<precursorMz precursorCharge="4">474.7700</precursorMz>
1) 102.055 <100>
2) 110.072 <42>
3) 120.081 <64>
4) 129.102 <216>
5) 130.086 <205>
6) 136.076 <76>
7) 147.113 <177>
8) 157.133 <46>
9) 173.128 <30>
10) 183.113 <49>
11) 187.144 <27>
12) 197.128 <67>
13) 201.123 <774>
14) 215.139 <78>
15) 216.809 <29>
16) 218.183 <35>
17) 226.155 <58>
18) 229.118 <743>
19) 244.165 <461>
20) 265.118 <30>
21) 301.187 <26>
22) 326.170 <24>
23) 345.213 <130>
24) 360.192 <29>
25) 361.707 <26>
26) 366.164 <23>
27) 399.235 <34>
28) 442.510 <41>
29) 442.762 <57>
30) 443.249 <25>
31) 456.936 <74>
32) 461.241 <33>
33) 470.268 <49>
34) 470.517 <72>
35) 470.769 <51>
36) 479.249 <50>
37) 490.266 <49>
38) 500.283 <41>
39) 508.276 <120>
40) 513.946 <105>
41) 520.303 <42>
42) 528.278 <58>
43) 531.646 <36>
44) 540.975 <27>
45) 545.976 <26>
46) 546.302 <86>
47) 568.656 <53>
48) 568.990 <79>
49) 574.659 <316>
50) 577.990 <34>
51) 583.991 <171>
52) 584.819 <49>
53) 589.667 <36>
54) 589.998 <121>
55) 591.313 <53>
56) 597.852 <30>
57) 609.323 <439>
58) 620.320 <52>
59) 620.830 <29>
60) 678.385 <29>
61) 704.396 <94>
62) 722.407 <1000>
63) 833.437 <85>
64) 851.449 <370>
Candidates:
1) ELRELRIEETNRPLK, secure, 99%
Modifications: none; Chemical formula: C81H142N26O26; Precursor error: -4.2 ppm; Backbone bonds with an ion: 8 of 14; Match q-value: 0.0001; Protein's organism: Mus musculus; Precursor neutral mass: 1895.051 Da; Residues whose order the peaks leave open: L2-R3, L5-E8, T10-R12
What each peak is:
1) 102.055 <100> <a1>
2) 110.072 <42> <unknown>
3) 120.081 <64> <unknown>
4) 129.102 <216> <y1-18>
5) 130.086 <205> <y1-17>
6) 136.076 <76> <unknown>
7) 147.113 <177> <y1>
8) 157.133 <46> <unknown>
9) 173.128 <30> <unknown>
10) 183.113 <49> <unknown>
11) 187.144 <27> <unknown>
12) 197.128 <67> <unknown>
13) 201.123 <774> <unknown>
14) 215.139 <78> <a2>
15) 216.809 <29> <unknown>
16) 218.183 <35> <unknown>
17) 226.155 <58> <unknown>
18) 229.118 <743> <unknown>
19) 244.165 <461> <unknown>
20) 265.118 <30> <unknown>
21) 301.187 <26> <unknown>
22) 326.170 <24> <unknown>
23) 345.213 <130> <unknown>
24) 360.192 <29> <unknown>
25) 361.707 <26> <unknown>
26) 366.164 <23> <unknown>
27) 399.235 <34> <b3>
28) 442.510 <41> <y14^4>
29) 442.762 <57> <y14^4 iso1>
30) 443.249 <25> <unknown>
31) 456.936 <74> <y11^3>
32) 461.241 <33> <unknown>
33) 470.268 <49> <p-18^4>
34) 470.517 <72> <p-17^4>
35) 470.769 <51> <p-17^4 iso1>
36) 479.249 <50> <unknown>
37) 490.266 <49> <unknown>
38) 500.283 <41> <a4>
39) 508.276 <120> <unknown>
40) 513.946 <105> <b12^3>
41) 520.303 <42> <b8^2>
42) 528.278 <58> <b4>
43) 531.646 <36> <unknown>
44) 540.975 <27> <unknown>
45) 545.976 <26> <unknown>
46) 546.302 <86> <b13^3>
47) 568.656 <53> <unknown>
48) 568.990 <79> <unknown>
49) 574.659 <316> <unknown>
50) 577.990 <34> <unknown>
51) 583.991 <171> <b14^3>
52) 584.819 <49> <b9^2>
53) 589.667 <36> <unknown>
54) 589.998 <121> <unknown>
55) 591.313 <53> <unknown>
56) 597.852 <30> <unknown>
57) 609.323 <439> <unknown>
58) 620.320 <52> <unknown>
59) 620.830 <29> <unknown>
60) 678.385 <29> <unknown>
61) 704.396 <94> <unknown>
62) 722.407 <1000> <unknown>
63) 833.437 <85> <unknown>
64) 851.449 <370> <unknown>
Probably co-isolated: VEITYTPK [z=2] - 229.12 b2, 244.17 y2, 345.21 y3, 443.25 b4, 508.28 y4, 609.32 y5, 722.41 y6, 851.45 y7

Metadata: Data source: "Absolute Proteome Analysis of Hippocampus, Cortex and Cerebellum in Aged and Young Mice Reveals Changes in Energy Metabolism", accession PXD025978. Organism(s): Mus musculus. Digestion of the proteins employed trypsin. For these measurements the instrument was Q Exactive HF and fragmentation was done by HCD.